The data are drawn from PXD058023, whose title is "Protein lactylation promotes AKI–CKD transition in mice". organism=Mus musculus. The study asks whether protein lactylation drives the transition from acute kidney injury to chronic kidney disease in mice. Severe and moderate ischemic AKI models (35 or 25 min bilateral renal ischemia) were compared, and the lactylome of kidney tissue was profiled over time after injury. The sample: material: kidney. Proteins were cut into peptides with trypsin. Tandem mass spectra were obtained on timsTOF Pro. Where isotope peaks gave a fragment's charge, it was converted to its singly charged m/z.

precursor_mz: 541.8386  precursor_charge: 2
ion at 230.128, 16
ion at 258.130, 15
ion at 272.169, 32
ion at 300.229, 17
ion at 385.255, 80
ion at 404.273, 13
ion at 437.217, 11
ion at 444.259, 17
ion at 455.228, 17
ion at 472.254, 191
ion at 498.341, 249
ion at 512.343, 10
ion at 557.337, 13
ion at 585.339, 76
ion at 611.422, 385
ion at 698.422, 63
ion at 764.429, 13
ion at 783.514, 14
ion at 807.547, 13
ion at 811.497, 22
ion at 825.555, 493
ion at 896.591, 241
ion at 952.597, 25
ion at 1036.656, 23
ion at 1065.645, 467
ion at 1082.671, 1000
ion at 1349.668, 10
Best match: WAK[+86.0368]IILPR 90%
Modifications: hydroxyisobutyrylation on K3 | Formula: C53H87N13O11 | Calculated mass: 1081.6648 Da | Precursor mass error: -2.0 ppm | Intensity explained: 81% | Cleavages seen: 6 of 7 | From protein: Isoamyl acetate-hydrolyzing esterase 1 homolog (Iah1, Q9DB29) | Location: 61-68 | Neutral mass: 1081.663 Da | Stretches of unproven order: P7-R8
Annotated peaks:
230.13,a2
272.17,y2
385.26,y3
444.26,a3
455.23,b3-NH3
472.25,b3
498.34,y4
512.34,internal-AK[+86.0368]II
585.34,b4
611.42,y5
698.42,b5
825.56,y6
896.59,y7
1082.67,precursor